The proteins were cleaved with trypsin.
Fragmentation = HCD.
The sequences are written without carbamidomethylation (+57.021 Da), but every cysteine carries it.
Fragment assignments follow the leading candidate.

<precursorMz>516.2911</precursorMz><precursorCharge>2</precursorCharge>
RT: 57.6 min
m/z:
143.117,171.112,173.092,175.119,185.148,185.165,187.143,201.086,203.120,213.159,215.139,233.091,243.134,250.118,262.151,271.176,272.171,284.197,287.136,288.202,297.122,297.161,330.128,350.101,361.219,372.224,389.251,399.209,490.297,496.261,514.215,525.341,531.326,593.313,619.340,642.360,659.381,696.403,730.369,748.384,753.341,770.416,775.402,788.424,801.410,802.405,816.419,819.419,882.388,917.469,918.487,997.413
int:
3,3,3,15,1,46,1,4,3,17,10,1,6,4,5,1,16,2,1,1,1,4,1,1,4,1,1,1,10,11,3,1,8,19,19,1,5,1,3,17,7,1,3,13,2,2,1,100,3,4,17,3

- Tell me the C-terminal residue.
  R = arginine.

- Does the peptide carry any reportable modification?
  No, none to report.

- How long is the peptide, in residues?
  It contains 9 residues.

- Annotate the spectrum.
    175.12 y1 +R
  288.20 y2 +L
  389.25 y3 +T
  490.30 y4 +T
  619.34 y5 +E
  748.38 y6 +E
  819.42 y7 +A
  918.49 y8 +V
  213.16 b2 +IV
  284.20 b3 +A
  271.18 y2-NH3
  372.22 y3-NH3
  730.37 y6-H2O
  801.41 y7-H2O
  185.17 a2
  143.12 VA-CO internal
  171.11 VA internal
  173.09 AE-CO internal
  187.14 TL-CO internal
  201.09 AE internal
  215.14 TL internal
  330.13 AEE internal

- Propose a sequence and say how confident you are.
  IVAEETTLR, 99%
Probable co-eluting peptide: FGISM[+15.9949]DECPPSHR (3+, m/z 516.89): y3 399.21, y4 496.26, y5 593.31, y6 753.34, y7 882.39, y8 997.41